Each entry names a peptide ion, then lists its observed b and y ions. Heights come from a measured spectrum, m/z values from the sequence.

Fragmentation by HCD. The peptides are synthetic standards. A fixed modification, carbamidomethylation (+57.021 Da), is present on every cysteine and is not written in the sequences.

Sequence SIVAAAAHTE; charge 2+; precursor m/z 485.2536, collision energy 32
201.123; 100 "b2" | 670.315; 57 "y7"
769.384; 49 "y8" | 599.278; 49 "y6"
386.167; 41 "y3" | 148.060; 30 "y1"
300.192; 24 "b3" | 528.241; 19 "y5"
457.204; 15 "y4" | 371.229; 7 "b4"
249.108; 4 "y2"

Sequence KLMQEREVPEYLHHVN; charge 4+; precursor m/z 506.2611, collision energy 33
133.061; 100 "y1" | 506.247; 72 "y4"
507.774; 59 "b8++" | 620.821; 53 "b10++"
369.188; 32 "y3" | 827.424; 20 "b13++"
619.331; 19 "y5" | 504.749; 18 "y8++"
702.353; 16 "b11++" | 458.239; 13 "b7++"
391.701; 12 "y6++" | 758.895; 12 "b12++"
232.129; 11 "y2" | 556.300; 11 "b9++"
782.394; 10 "y6" | 310.169; 9 "y5++"
594.286; 8 "y14+++" | 631.981; 8 "y15+++"
251.146; 7 "b4++" | 597.638; 7 "b14+++"
1008.490; 6 "y8" | 253.627; 6 "y4++"
825.405; 6 "y13++" | 1014.540; 6 "b8"
414.217; 5 "b10+++" | 761.376; 4 "y12++"
242.186; 4 "b2" | 890.925; 3 "y14++"
393.718; 3 "b6++" | 550.606; 2 "y13+++"
911.437; 2 "y7" | 1516.783; 2 "b12"
554.283; 1 "y9++"

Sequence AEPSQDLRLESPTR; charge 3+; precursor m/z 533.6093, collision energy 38
651.344; 100 "y11++" | 699.870; 99 "y12++"
486.285; 88 "y8++" | 175.119; 28 "y1"
607.828; 23 "y10++" | 201.087; 20 "b2"
460.251; 19 "y4" | 543.799; 12 "y9++"
702.378; 10 "y6" | 589.294; 6 "y5"
373.219; 6 "y3" | 429.743; 4 "y7++"
662.331; 2 "b12++" | 276.167; 1 "y2"
613.804; 1 "b11++"

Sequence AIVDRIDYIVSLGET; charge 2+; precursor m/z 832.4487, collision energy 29
1158.652; 100 "b10" | 1059.583; 88 "b9"
946.499; 68 "b8" | 1245.684; 41 "b11"
783.436; 36 "b7" | 1358.768; 27 "b12"
1415.789; 22 "b13" | 530.295; 21 "b9++"
506.246; 20 "y5" | 473.753; 19 "b8++"
623.346; 17 "b11++" | 306.130; 16 "y3"
419.214; 14 "y4" | 579.830; 12 "b10++"
249.108; 11 "y2" | 120.066; 10 "y1"
185.128; 10 "b2" | 605.314; 9 "y6"
555.325; 7 "b5" | 668.409; 7 "b6"
708.398; 3 "b13++" | 1479.769; 2 "y13"
718.398; 2 "y7" | 1544.832; 2 "b14"
284.197; 2 "b3" | 1380.701; 1 "y12"
679.888; 1 "b12++" | 399.224; 1 "b4"
1265.674; 1 "y11"

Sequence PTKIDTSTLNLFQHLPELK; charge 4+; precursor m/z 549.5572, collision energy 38
486.292; 100 "y4" | 260.197; 52 "y2"
147.113; 29 "y1" | 599.376; 24 "y5"
736.435; 21 "y6" | 327.203; 16 "b3"
1011.562; 16 "y8" | 199.108; 13 "b2"
619.848; 11 "y10++" | 555.314; 10 "b5"
440.287; 10 "b4" | 864.494; 10 "y7"
844.441; 9 "b8" | 536.288; 7 "b10++"
506.285; 6 "y8++" | 656.361; 6 "b6"
666.364; 5 "b12++" | 666.374; 5 "y17+++"
562.827; 5 "y9++" | 743.393; 5 "b7"
957.525; 3 "b9" | 676.390; 3 "y11++"
278.160; 3 "b5++" | 1238.689; 3 "y10"
368.721; 3 "y6++" | 1071.568; 3 "b10"
328.684; 2 "b6++" | 389.239; 2 "y3"
1124.646; 2 "y9" | 592.830; 2 "b11++"

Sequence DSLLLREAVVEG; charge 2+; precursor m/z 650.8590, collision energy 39
997.568; 100 "b9" | 898.499; 73 "b8"
1096.636; 26 "b10" | 827.462; 24 "b7"
316.150; 18 "b3" | 205.082; 17 "y2"
872.484; 17 "y8" | 429.234; 12 "b4"
304.150; 12 "y3" | 203.066; 12 "b2"
698.420; 12 "b6" | 985.568; 12 "y9"
759.400; 8 "y7" | 414.235; 3 "b7++"
542.318; 3 "b5" | 1098.652; 3 "y10"
449.753; 2 "b8++" | 349.713; 1 "b6++"

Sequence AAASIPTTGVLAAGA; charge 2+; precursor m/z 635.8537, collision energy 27
857.473; 100 "y10" | 147.076; 51 "y2"
414.235; 40 "b5" | 218.114; 39 "y3"
301.151; 39 "b4" | 143.081; 31 "b2"
214.119; 21 "b3" | 289.151; 16 "y4"
869.473; 15 "b10" | 402.235; 14 "y5"
982.557; 11 "b11" | 558.325; 8 "y7"
770.404; 5 "b9" | 1053.594; 5 "b12"
659.372; 4 "y8"

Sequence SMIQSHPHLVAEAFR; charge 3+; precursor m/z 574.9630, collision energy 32
752.905; 100 "y13++" | 1039.568; 98 "y9"
219.080; 61 "b2" | 593.304; 44 "y5"
520.288; 41 "y9++" | 692.373; 40 "y6"
805.457; 31 "y7" | 632.333; 30 "y11++"
696.363; 29 "y12++" | 942.516; 15 "y8"
588.817; 13 "y10++" | 393.224; 13 "y3"
471.761; 11 "y8++" | 175.119; 10 "y1"
459.716; 9 "b8++" | 522.267; 8 "y4"
460.222; 7 "b4" | 332.164; 7 "b3"
1263.659; 6 "y11" | 918.425; 5 "b8"
1176.627; 4 "y10"

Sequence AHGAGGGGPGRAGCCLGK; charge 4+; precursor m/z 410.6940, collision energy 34
489.734; 100 "y9++" | 538.260; 76 "y10++"
359.176; 48 "y10+++" | 147.113; 48 "y1"
204.134; 45 "y2" | 508.226; 39 "b7"
209.103; 39 "b2" | 451.205; 36 "b6"
566.771; 29 "y11++" | 266.125; 27 "b3"
565.248; 17 "b8" | 394.183; 13 "b5"
378.183; 13 "y11+++" | 317.218; 12 "y3"
765.338; 10 "y7" | 747.328; 9 "b17++"
477.249; 9 "y4" | 337.162; 9 "b4"

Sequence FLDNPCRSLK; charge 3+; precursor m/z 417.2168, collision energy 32
380.710; 100 "y6++" | 760.413; 91 "y6"
437.732; 44 "y7++" | 495.245; 40 "y8++"
147.113; 31 "y1" | 551.787; 30 "y9++"
663.361; 17 "y5" | 874.456; 13 "y7"
989.483; 8 "y8" | 503.330; 7 "y4"
261.160; 7 "b2" | 260.197; 4 "y2"
347.229; 4 "y3" | 332.184; 2 "y5++"
376.187; 2 "b3"

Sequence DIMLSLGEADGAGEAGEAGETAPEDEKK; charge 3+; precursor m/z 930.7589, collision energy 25
930.460; 100 "b9" | 1059.459; 16 "y22++"
1159.517; 14 "y24++" | 745.373; 8 "y6"
360.159; 8 "b3" | 229.118; 7 "b2"
873.395; 5 "y18++" | 1116.001; 5 "y23++"
966.427; 5 "y20++" | 1174.559; 4 "y11"
1360.623; 3 "y13" | 1216.059; 3 "y25++"
560.275; 3 "b5" | 1030.948; 3 "y21++"
809.366; 2 "y16++" | 1281.579; 2 "y26++"
1103.521; 2 "y10" | 816.410; 2 "y7"
1431.660; 2 "y14" | 473.243; 2 "b4"
780.855; 1 "y15++" | 1617.724; 1 "y16"

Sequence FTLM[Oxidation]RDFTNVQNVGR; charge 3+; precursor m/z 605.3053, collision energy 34
573.310; 100 "y5" | 445.252; 74 "y4"
672.379; 37 "y6" | 786.422; 31 "y7"
249.123; 26 "b2" | 175.119; 23 "y1"
232.140; 23 "y2" | 783.396; 22 "y13++"
331.209; 18 "y3" | 780.371; 14 "b6"
833.920; 13 "y14++" | 1142.530; 13 "b9"
726.854; 10 "y12++" | 887.469; 9 "y8"
653.337; 9 "y11++" | 927.439; 8 "b7"
1028.487; 6 "b8" | 1034.538; 5 "y9"
390.689; 5 "b6++" | 1149.565; 5 "y10"
571.769; 4 "b9++" | 665.344; 4 "b5"
621.303; 3 "b10++" | 514.747; 2 "b8++"
336.693; 2 "y6++" | 1241.598; 1 "b10"
287.159; 1 "y5++" | 464.223; 1 "b7++"
362.207; 1 "b3" | 333.176; 1 "b5++"